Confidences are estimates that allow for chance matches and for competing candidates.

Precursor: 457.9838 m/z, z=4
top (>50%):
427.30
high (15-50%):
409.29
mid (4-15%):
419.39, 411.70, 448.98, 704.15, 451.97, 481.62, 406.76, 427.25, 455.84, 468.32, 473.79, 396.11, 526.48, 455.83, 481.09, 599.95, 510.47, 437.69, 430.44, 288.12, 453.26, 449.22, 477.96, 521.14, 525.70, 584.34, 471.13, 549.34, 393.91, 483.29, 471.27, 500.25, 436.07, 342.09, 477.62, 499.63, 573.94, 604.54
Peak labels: 406.76 [b7++], 471.27 [b8++]
Interpretation: SWLAKLLEPICDADPSA
P(correct): 0.45
Close rivals: IVSGTRYKGNGGVYGWD 0.10; none of these 0.45
More than one peptide fits the precursor and some of the fragments.

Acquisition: Source species: Mus musculus. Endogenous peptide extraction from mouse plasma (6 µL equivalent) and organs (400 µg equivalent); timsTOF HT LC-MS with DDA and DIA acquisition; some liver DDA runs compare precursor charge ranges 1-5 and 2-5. Protease treatment was omitted before the peptides were measured. Instrument: timsTOF HT.